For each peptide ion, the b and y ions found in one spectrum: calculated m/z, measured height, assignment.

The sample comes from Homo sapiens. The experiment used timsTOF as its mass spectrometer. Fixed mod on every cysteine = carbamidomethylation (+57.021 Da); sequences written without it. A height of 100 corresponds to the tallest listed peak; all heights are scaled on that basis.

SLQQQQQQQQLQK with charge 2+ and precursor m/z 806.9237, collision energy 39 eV
275.1714 63 y2+
329.1819 33 b3+
388.2554 44 y3+
457.2405 36 b4+
516.3140 31 y4+
585.2991 67 b5+
644.3726 22 y5+
713.3577 43 b6+
772.4312 100 y6+
841.4163 80 b7+
900.4897 44 y7+
1028.5483 60 y8+
1156.6069 7 y9+
1284.6655 53 y10+
1338.6760 8 b11+

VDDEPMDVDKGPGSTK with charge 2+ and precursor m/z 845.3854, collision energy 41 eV
330.1296 82 b3+
335.1925 93 y3+
459.1722 87 b4+
489.2668 32 y5+
546.2882 68 y6+
674.3832 26 y7+
789.4101 69 y8+
888.4785 68 y9+
1003.5055 34 y10+
1134.5459 100 y11+
1231.5988 81 y12+

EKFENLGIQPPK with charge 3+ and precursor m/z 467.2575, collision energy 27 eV
244.1656 66 y2+
341.2183 85 y3+
469.2769 100 y4+
534.2559 32 b4+
582.3610 61 y5+
635.8613 94 y11++
639.3824 66 y6+
648.2988 67 b5+
752.4665 85 y7+
818.4043 88 b7+

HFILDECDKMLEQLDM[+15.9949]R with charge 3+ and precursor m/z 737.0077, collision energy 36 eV
285.1346 29 b2+
322.1544 77 y2+
398.2187 19 b3+
437.1813 47 y3+
511.3027 37 b4+
550.2654 50 y4+
590.2966 44 y9++
626.3297 28 b5+
645.2863 70 b10++
678.3239 57 y5+
701.8283 100 b11++
755.3723 31 b6+
792.3467 54 y12++
807.3665 61 y6+
830.3789 52 b13++
849.8602 99 y13++
906.4023 44 y14++
915.4029 43 b7+
920.4506 37 y7+
944.4344 57 b15++
962.9443 79 y15++
1030.4298 7 b8+
1036.4785 78 y16++
1051.4911 45 y8+
1158.5248 34 b9+
1294.6130 25 y10+
1454.6437 7 y11+

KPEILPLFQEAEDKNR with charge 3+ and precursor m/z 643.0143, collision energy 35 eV
331.1668 58 y5++
339.7129 52 b6++
417.2568 45 y3+
468.2816 62 b4+
532.2838 36 y4+
568.7702 79 y9++
581.3657 58 b5+
598.3397 29 b10++
661.3264 82 y5+
673.8386 55 y11++
730.3806 27 y12++
732.3635 100 y6+
791.5026 56 b7+
861.4061 60 y7+
899.9703 82 y15++
938.5710 44 b8+
989.4647 54 y8+
1136.5331 79 y9+

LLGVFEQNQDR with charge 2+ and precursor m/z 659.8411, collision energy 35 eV
227.1754 44 b2+
284.1969 58 b3+
290.1459 19 y2+
383.2653 80 b4+
418.2045 38 y3+
530.3337 21 b5+
532.2474 53 y4+
660.3060 46 y5+
789.3486 35 y6+
901.4778 28 b8+
936.4170 100 y7+
1035.4854 15 y8+
1092.5068 24 y9+

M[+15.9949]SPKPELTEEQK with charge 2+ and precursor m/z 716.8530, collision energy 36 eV
634.3043 72 y5+
686.3178 100 b6+
747.3883 38 y6+
973.4836 67 y8+
1029.4921 14 b9+
1101.5786 74 y9+
1198.6313 32 y10+